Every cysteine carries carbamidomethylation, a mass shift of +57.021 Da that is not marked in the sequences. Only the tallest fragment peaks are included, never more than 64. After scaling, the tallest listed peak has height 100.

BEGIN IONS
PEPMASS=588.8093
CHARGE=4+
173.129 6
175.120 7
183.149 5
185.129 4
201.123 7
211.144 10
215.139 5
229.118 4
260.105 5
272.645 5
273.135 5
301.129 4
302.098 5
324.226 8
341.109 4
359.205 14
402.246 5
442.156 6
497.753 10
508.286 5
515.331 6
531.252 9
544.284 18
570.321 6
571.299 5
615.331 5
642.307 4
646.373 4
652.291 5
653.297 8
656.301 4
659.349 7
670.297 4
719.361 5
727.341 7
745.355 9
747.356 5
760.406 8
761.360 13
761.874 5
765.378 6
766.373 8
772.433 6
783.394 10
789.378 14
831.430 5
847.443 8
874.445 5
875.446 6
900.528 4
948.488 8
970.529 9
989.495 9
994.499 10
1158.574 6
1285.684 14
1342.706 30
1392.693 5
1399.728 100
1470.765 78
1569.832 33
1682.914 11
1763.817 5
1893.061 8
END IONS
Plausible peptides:
* EDNTPLIVAGGGGGVDKLKGDSPR (prob. 0.99)
Modified residues: none
Elemental formula: C99H166N30O36
Calculated monoisotopic mass: 2351.2081 Da
Precursor mass error: -0.0 ppm
Protein match: Uncharacterized protein (NEMVEDRAFT_v1g243682, A7S917)
Precursor neutral mass: 2351.208 Da
Marked peaks: 175.120 -> y1, 183.149 -> int(PL-CO), 211.144 -> int(PL), 324.226 -> int(PLI), 341.109 -> b3-H2O, 359.205 -> y3, 442.156 -> b4-H2O, 508.286 -> y9(2+), 531.252 -> y5, 642.307 -> a6, 652.291 -> b6-H2O, 659.349 -> y6, 670.297 -> b6, 765.378 -> b7-H2O, 766.373 -> b7-NH3, 772.433 -> y7, 783.394 -> b7, 847.443 -> b18(2+), 900.528 -> y8, 1285.684 -> y13, 1342.706 -> y14, 1399.728 -> y15, 1470.765 -> y16, 1569.832 -> y17, 1682.914 -> y18, 1893.061 -> y20

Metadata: The sample originates from Nematostella vectensis. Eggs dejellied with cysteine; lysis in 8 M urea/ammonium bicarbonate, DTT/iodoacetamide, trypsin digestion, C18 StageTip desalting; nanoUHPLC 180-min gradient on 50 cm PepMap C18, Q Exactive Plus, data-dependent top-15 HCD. The digesting enzyme was trypsin. Fragment m/z values are singly charged equivalents where a charge could be assigned, and as recorded otherwise.